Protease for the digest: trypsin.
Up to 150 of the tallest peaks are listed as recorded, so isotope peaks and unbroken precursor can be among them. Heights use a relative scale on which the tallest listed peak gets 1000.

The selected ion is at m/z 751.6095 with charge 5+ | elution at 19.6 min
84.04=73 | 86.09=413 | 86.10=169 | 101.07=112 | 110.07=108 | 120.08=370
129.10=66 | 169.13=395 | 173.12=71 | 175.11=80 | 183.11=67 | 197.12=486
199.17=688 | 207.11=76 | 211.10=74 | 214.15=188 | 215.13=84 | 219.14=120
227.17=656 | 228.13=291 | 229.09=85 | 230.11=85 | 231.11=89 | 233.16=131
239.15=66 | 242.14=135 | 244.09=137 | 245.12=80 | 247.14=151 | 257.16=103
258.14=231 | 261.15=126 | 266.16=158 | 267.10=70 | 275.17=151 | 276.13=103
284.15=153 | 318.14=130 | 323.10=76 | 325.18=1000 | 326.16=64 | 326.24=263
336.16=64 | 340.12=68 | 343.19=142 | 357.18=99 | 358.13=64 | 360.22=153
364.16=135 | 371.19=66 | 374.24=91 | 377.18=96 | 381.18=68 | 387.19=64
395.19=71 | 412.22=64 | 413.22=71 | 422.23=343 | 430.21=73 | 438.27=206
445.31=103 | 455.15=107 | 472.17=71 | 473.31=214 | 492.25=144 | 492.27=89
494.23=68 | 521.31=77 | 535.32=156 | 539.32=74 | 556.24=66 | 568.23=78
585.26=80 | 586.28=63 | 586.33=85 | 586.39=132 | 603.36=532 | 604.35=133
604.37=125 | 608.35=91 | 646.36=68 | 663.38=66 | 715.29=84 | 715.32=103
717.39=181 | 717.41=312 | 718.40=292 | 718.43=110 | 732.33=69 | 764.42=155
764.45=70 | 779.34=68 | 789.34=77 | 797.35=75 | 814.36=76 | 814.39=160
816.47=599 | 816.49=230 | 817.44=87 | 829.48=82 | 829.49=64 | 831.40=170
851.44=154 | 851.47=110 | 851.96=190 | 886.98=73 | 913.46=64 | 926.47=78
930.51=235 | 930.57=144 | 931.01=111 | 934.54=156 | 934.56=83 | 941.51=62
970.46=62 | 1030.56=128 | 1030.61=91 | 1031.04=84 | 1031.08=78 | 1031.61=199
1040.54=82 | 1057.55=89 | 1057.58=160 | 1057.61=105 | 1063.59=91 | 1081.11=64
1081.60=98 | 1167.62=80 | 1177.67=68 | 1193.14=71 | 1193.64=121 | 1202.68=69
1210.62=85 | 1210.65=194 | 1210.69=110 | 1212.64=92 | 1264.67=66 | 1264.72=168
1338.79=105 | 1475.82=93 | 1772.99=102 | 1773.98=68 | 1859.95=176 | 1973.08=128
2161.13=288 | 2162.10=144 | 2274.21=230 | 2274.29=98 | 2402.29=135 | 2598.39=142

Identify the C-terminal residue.
K, that is, lysine.

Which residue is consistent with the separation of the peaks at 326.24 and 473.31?
The separation is 147.07, consistent with phenylalanine (F) at residue mass 147.07.

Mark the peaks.
275.17 y(2) +QK, 422.23 y(3) +F, 535.32 y(4) +I, 663.38 y(5) +Q, 764.42 y(6) +T, 934.54 y(8) +GL, 1063.59 y(9) +E, 1210.65 y(10) +F, 1475.82 y(12) +HK, 851.44 y(14) 2+ +PE, 886.98 y(15) 2+ +A, 1859.95 y(16) +S, 1973.08 y(17) +I, 1030.56 y(18) 2+ +S, 2161.13 y(19) +T, 2274.21 y(20) +L, 2402.29 y(21) +Q, 2598.39 y(23) +PV, 326.24 b(3) +LIV, 473.31 b(4) +F, 586.39 b(5) +L, 829.48 b(7) +NE, 1057.58 b(9) +NN, 646.36 y(5)-NH3, 1193.64 y(10)-NH3, 1193.14 y(21)-NH3 2+, 1040.54 b(9)-NH3, 357.18 LNE internal

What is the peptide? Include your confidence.
LIVFLNENNVPVQLTSISAPEHKFEGLTQIFQK, 99%

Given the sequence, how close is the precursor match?
A theoretical m/z of 751.6101 puts the error at -0.8 ppm.

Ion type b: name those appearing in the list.
b3, b4, b5, b7 and b9.

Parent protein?
Bacterial non-heme ferritin (ftnA, P52093, Helicobacter pylori), residues 57 to 89.